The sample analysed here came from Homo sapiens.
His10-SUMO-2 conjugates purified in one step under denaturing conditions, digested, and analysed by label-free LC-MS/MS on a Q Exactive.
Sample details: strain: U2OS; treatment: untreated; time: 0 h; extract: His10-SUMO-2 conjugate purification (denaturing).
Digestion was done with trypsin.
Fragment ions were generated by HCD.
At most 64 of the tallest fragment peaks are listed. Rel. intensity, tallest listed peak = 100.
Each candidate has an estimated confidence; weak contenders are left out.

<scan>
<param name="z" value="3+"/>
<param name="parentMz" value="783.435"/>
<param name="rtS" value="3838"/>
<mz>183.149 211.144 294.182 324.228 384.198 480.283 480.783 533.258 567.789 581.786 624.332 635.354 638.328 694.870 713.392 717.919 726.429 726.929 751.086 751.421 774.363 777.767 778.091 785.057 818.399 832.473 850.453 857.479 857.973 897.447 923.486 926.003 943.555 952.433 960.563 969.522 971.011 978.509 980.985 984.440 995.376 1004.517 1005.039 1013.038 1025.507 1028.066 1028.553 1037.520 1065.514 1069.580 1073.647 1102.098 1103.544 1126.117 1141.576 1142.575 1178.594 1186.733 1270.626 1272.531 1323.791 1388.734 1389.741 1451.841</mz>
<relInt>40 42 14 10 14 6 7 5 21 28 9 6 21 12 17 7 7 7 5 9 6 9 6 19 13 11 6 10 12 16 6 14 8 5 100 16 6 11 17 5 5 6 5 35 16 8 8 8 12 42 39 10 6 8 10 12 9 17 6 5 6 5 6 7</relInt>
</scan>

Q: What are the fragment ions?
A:
mz,ion
294.182,y2
480.283,y4
960.563,y8
480.783,y8++
1073.647,y9
1186.733,y10
1323.791,y11
1451.841,y12
726.429,y12++
857.479,y14++
926.003,y15++
969.522,y16++
1013.038,y17++
1069.580,y18++
713.392,y18+++
1126.117,y19++
751.086,y19+++
211.144,b2
324.228,b3
635.354,b6
897.447,b8
1025.507,b9
581.786,b10++
638.328,b11++
1388.734,b12
694.870,b12++
1028.066,b18++
717.919,y12-NH3++
1004.517,y17-NH3++
183.149,a2
726.929,y12++ isotope
751.421,y19+++ isotope
857.973,y14++ isotope
1389.741,b12 isotope

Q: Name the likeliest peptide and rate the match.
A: PLLSSHFDQHLLPQRVSVFK (confidence 99%)